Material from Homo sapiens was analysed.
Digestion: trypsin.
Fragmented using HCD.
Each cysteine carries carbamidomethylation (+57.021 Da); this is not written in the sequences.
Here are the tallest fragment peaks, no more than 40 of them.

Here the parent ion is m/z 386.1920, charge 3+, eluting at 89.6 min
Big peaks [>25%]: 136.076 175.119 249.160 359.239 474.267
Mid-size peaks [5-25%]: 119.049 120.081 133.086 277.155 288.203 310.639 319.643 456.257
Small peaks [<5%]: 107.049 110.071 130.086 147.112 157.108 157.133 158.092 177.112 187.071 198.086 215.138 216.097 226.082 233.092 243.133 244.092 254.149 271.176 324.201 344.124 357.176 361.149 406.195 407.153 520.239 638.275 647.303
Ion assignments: y1 (175.119); y2 (288.203); y3 (359.239); y4 (474.267); b2 (277.155); b3 (406.195); b4 (520.239); y1-H2O (157.108); y1-NH3 (158.092); y2-NH3 (271.176); y4-H2O (456.257); a2 (249.160); internal-DA (187.071); internal-LE-CO (215.138); internal-EN-CO (216.097); internal-EN-H2O (226.082); internal-LE (243.133); internal-EN (244.092); internal-LEN (357.176); internal-ENY (407.153); Y immonium (136.076)
Candidates:
- YLENYDAIR | 99%
Calculated monoisotopic mass: 1155.5560 Da
Intensity explained: 83%
Backbone bonds with an ion: 7 of 8
Measured neutral mass: 1155.554 Da
Residues the ladder does not order: Y1-L2